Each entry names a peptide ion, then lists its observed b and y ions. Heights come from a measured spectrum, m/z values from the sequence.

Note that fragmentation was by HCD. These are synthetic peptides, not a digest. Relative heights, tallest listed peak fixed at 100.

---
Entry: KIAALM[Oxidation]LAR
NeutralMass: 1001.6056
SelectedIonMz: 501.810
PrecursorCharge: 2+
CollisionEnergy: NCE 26
mz: [175.119, 242.186, 246.156, 313.223, 359.240, 381.221, 384.261, 437.763, 497.345, 506.276, 619.360, 690.397, 761.434, 828.501, 874.518]
intensity: [4, 14, 1, 4, 2, 1, 3, 4, 4, 7, 12, 17, 100, 2, 41]
assignment: ["y1", "b2", "y2", "b3", "y3", "y7++", "b4", "y8++", "b5", "y4", "y5", "y6", "y7", "b8", "y8"]

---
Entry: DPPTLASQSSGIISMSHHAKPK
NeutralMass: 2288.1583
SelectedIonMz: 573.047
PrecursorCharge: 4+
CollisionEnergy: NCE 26
mz: [147.113, 213.087, 244.166, 372.261, 379.206, 411.187, 416.901, 435.908, 443.298, 464.919, 468.248, 493.929, 511.764, 524.271, 565.626, 568.306, 580.357, 589.305, 595.309, 624.848, 653.358, 682.341, 693.034, 696.874, 740.390, 804.420, 810.399, 847.936, 897.431, 935.488, 939.996, 984.463, 1022.520, 1041.485, 1135.604, 1154.569]
intensity: [9, 24, 16, 3, 5, 6, 4, 3, 3, 8, 7, 5, 40, 15, 6, 92, 3, 3, 37, 16, 99, 12, 87, 73, 100, 7, 13, 12, 8, 3, 6, 3, 5, 11, 3, 3]
assignment: ["y1", "b2", "y2", "y3", "y10+++", "b4", "y11+++", "y12+++", "y4", "y13+++", "y8++", "y14+++", "y9++", "b5", "y16+++", "y10++", "y5", "y17+++", "b6", "y11++", "y12++", "b7", "y20+++", "y13++", "y14++", "y15++", "b8", "y16++", "b9", "y8", "y18++", "b10", "y9", "b11", "y10", "b12"]

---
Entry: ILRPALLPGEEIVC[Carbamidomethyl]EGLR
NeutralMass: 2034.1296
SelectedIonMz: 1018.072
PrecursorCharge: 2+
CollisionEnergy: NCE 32
mz: [175.119, 227.175, 345.224, 383.277, 634.298, 664.450, 777.535, 826.937, 846.450, 904.988, 961.530, 975.493, 1060.651, 1189.694, 1258.610, 1302.778, 1371.694, 1401.846, 1484.778, 1652.868, 1690.920, 1861.025]
intensity: [44, 11, 75, 100, 11, 10, 41, 13, 16, 15, 8, 17, 15, 28, 100, 10, 16, 17, 14, 91, 25, 17]
assignment: ["y1", "b2", "y3", "b3", "y5", "b6", "b7", "y15++", "y7", "y16++", "y17++", "y8", "b10", "b11", "y11", "b12", "y12", "b13", "y13", "y15", "b15", "b17"]

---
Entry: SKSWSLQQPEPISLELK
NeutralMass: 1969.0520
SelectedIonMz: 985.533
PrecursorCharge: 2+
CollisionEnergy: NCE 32
mz: [147.113, 216.134, 260.197, 303.166, 389.239, 489.246, 502.324, 576.278, 586.291, 589.356, 689.362, 702.440, 734.875, 799.492, 817.420, 834.454, 942.017, 945.479, 1025.588, 1153.646, 1171.574, 1281.705, 1381.711, 1394.789, 1468.743, 1481.821, 1667.900, 1710.870, 1754.932]
intensity: [14, 18, 28, 10, 13, 11, 10, 5, 2, 28, 11, 2, 2, 47, 16, 9, 2, 25, 100, 10, 12, 12, 6, 11, 2, 19, 4, 3, 5]
assignment: ["y1", "b2", "y2", "b3", "y3", "b4", "y4", "b5", "b10++", "y5", "b6", "y6", "b13++", "y7", "b7", "y14++", "y16++", "b8", "y9", "y10", "b10", "y11", "b12", "y12", "b13", "y13", "y14", "b15", "y15"]

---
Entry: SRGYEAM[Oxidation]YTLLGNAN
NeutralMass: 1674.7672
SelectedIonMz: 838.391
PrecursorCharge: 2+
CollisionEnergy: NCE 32
mz: [133.061, 204.098, 244.140, 318.141, 375.162, 406.174, 464.225, 487.705, 488.246, 538.229, 593.268, 594.771, 601.330, 651.313, 664.305, 679.824, 772.364, 811.340, 974.404, 1075.451, 1188.535, 1301.620, 1358.641, 1472.684]
intensity: [34, 51, 5, 11, 15, 18, 10, 13, 17, 49, 35, 14, 6, 14, 25, 9, 34, 52, 28, 62, 100, 60, 26, 9]
assignment: ["y1", "y2", "b2", "y3", "y4", "b7++", "b4", "b8++", "y5", "b9++", "b5", "b10++", "y6", "b11++", "b6", "b12++", "b14++", "b7", "b8", "b9", "b10", "b11", "b12", "b13"]

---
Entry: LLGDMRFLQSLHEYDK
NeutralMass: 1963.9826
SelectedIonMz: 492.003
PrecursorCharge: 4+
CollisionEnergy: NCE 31
mz: [147.113, 227.175, 262.140, 346.156, 399.224, 402.698, 425.203, 446.214, 522.929, 554.246, 561.272, 580.279, 617.973, 640.320, 691.305, 783.890, 804.389, 833.434, 841.404, 869.914, 891.421, 1019.479, 1161.609]
intensity: [21, 17, 8, 25, 1, 5, 19, 9, 75, 25, 2, 100, 50, 2, 46, 21, 10, 7, 11, 40, 28, 5, 6]
assignment: ["y1", "b2", "y2", "y5++", "b4", "y6++", "y3", "y7++", "y12+++", "y4", "y13+++", "y14+++", "y15+++", "y10++", "y5", "y12++", "y6", "b7", "y13++", "y14++", "y7", "y8", "b10"]

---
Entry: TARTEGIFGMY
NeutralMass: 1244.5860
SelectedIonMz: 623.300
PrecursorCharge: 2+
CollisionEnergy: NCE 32
mz: [182.081, 313.122, 329.193, 365.198, 370.143, 430.241, 438.732, 467.243, 517.212, 559.283, 616.305, 729.389, 876.457, 933.479, 1064.519, 1073.508]
intensity: [39, 14, 1, 2, 2, 1, 1, 3, 3, 6, 13, 38, 23, 100, 27, 2]
assignment: ["y1", "y2", "b3", "b7++", "y3", "b4", "b8++", "b9++", "y4", "b5", "b6", "b7", "b8", "b9", "b10", "y9"]

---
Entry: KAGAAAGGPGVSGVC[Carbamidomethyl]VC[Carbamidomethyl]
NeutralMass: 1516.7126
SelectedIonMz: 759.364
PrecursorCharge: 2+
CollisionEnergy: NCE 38
mz: [179.048, 200.139, 257.161, 278.117, 328.198, 341.188, 369.698, 399.235, 419.233, 438.148, 462.749, 470.272, 491.259, 527.294, 584.315, 681.368, 738.389, 837.458, 924.490, 981.511, 1080.580, 1240.610]
intensity: [100, 2, 2, 35, 5, 5, 4, 9, 3, 10, 2, 12, 4, 7, 15, 2, 17, 15, 4, 14, 8, 2]
assignment: ["y1", "b2", "b3", "y2", "b4", "b9++", "b10++", "b5", "b11++", "y3", "b12++", "b6", "b13++", "b7", "b8", "b9", "b10", "b11", "b12", "b13", "b14", "b15"]

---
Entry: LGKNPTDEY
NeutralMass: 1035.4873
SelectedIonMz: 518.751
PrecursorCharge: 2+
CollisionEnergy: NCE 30
mz: [171.113, 182.081, 299.208, 306.179, 311.124, 363.693, 413.251, 428.214, 611.351, 624.251, 726.378, 738.294, 855.421, 866.389, 923.411]
intensity: [13, 100, 11, 5, 5, 20, 53, 17, 23, 34, 31, 9, 47, 13, 71]
assignment: ["b2", "y1", "b3", "b6++", "y2", "b7++", "b4", "b8++", "b6", "y5", "b7", "y6", "b8", "y7", "y8"]

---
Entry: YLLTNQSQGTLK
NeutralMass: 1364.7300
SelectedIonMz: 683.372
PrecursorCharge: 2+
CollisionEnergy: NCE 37
mz: [147.113, 260.197, 277.155, 361.245, 390.239, 418.266, 438.233, 488.757, 491.286, 546.325, 633.357, 761.415, 875.458, 976.506, 1089.590, 1202.674]
intensity: [17, 12, 100, 8, 6, 33, 1, 1, 2, 17, 46, 16, 38, 60, 40, 3]
assignment: ["y1", "y2", "b2", "y3", "b3", "y4", "y8++", "y9++", "b4", "y5", "y6", "y7", "y8", "y9", "y10", "y11"]

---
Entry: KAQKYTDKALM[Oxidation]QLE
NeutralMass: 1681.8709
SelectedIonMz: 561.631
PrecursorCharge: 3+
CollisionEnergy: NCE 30
mz: [148.060, 200.139, 261.145, 310.182, 328.198, 418.219, 456.293, 482.267, 517.785, 536.238, 574.327, 619.356, 647.845, 711.874, 720.404, 768.416, 777.895, 835.431, 848.455, 963.526, 1034.563, 1147.647]
intensity: [64, 3, 28, 4, 7, 4, 10, 11, 7, 3, 16, 4, 31, 100, 3, 24, 3, 6, 1, 2, 2, 3]
assignment: ["y1", "b2", "y2", "b5++", "b3", "b7++", "b4", "b8++", "b9++", "y4", "b10++", "b5", "b11++", "b12++", "b6", "b13++", "y13++", "b7", "y7", "b8", "b9", "b10"]

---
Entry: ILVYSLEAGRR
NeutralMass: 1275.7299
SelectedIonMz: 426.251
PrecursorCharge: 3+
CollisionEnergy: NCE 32
mz: [175.119, 227.175, 230.143, 351.206, 388.242, 394.722, 459.279, 476.254, 525.788, 582.330, 588.321, 701.405, 788.437, 951.501]
intensity: [12, 17, 4, 4, 2, 15, 6, 52, 100, 42, 5, 2, 6, 2]
assignment: ["y1", "b2", "y4++", "y6++", "y3", "y7++", "y4", "y8++", "y9++", "y10++", "y5", "y6", "y7", "y8"]